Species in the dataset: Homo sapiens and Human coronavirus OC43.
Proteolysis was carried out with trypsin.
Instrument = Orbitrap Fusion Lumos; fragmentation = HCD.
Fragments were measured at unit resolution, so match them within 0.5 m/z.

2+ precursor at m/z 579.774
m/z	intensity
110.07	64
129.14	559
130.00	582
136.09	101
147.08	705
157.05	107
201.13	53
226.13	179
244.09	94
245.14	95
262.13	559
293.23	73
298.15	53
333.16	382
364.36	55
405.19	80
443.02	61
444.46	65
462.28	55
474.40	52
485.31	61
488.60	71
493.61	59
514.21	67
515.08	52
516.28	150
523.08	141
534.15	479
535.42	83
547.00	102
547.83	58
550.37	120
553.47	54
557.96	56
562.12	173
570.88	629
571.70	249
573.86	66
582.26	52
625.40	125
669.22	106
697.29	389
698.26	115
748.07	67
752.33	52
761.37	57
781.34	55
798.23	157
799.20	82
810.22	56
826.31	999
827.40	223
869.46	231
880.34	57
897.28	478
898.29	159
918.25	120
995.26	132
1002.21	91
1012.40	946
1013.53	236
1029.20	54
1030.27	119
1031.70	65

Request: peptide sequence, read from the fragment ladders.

From precursor m/z 579.774 and charge 2+, the neutral mass comes to 1157.533 Da.

y ladder, starting at 19.018 for water plus a proton, read from the C-terminus:
y1 147.08: +128.06 = K/Q
y2 262.13: +115.05 = D
y3 333.16: +71.03 = A
y4 462.28: +129.12 = E
y5 625.40: +163.12 = Y
Difference between MH+ and the last y ion: 533.14 = a gap that this step does not resolve

b ions, from the N-terminus, starting at a proton (1.007):
b(n) 405.19: +404.18 = a gap that this step does not resolve
b(n) 534.15: +128.96 = E
b(n) 697.29: +163.14 = Y
b(n) 826.31: +129.02 = E
b(n) 897.28: +70.97 = A
b(n) 1012.40: +115.12 = D
Delta mass, final b ion to full peptide (MH+ minus water): 128.13 = K/Q

From these steps alone: {404.18}EYEAD(K/Q).

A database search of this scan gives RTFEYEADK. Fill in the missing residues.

404.18 = RTF (calculated 404.217)
Total: 1157.535 Da calculated, 1157.533 Da from the precursor.

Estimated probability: 0.98
Assignments:
129.14 → a1+
136.09 → Y immonium
147.08 → y1+
244.09 → y2-H2O+
245.14 → y2-NH3+
262.13 → y2+
333.16 → y3+
405.19 → b3+
462.28 → y4+
516.28 → b4-H2O+
534.15 → b4+
570.88 → prec-H2O++
625.40 → y5+
697.29 → b5+
698.26 → b5+ M+1
826.31 → b6+
827.40 → b6+ M+1
880.34 → b7-NH3+
897.28 → b7+
898.29 → b7+ M+1
1012.40 → b8+
1013.53 → b8+ M+1